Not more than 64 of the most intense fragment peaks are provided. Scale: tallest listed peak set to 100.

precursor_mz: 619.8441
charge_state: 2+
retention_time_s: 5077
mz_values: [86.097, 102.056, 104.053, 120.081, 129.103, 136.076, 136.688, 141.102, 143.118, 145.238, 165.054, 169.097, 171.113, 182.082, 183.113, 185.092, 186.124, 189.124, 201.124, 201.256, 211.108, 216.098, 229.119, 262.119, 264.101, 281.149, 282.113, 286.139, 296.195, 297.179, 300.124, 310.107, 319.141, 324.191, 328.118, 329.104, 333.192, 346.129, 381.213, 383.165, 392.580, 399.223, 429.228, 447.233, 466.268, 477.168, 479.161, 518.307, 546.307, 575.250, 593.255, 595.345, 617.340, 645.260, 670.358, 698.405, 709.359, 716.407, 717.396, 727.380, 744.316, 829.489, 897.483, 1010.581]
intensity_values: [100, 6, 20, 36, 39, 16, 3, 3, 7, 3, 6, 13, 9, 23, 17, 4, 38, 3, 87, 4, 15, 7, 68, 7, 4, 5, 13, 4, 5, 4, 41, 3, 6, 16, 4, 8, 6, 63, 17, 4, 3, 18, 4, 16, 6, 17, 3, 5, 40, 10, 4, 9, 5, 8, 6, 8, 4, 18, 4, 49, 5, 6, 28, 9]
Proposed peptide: EVIGIGGFGKVY
Assignment confidence: 99%
Formula: C59H91N13O16; Monoisotopic mass: 1237.6707 Da; Precursor error: +2.4 ppm; Explained intensity: 57%; Backbone bonds with an ion: 8 of 11; Protein match: Mitogen-activated protein kinase kinase kinase 11 (MAP3K11, Q16584); Precursor neutral mass: 1237.674 Da; Order taken from the database: E1-V2, G7-F8, G9-K10
Peak identities:
- 182.082: y1 +Y
- 281.149: y2 +V
- 466.268: y4 +GK
- 670.358: y6 +GF
- 727.380: y7 +G
- 897.483: y9 +GI
- 1010.581: y10 +I
- 229.119: b2 +EV
- 399.223: b4 +IG
- 211.108: b2-H2O
- 324.191: b3-H2O
- 381.213: b4-H2O
- 102.056: a1
- 201.124: a2
- 143.118: IG-CO internal
- 171.113: IG internal
- 186.124: GK internal
- 262.119: GGF internal
- 319.141: GGFG internal
- 333.192: FGK internal
- 86.097: Imm-L/I
- 120.081: Imm-F
- 136.076: Imm-Y

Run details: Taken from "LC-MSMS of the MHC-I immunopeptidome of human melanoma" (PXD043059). This one is from Homo sapiens. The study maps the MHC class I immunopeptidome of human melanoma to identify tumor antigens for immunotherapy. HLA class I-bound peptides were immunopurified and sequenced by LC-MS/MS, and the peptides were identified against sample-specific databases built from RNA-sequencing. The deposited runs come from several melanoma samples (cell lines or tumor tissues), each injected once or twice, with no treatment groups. Experimental condition: extract: MHC class I immunoprecipitated peptides. Protease treatment was omitted before the peptides were measured. Spectra from orbitrap.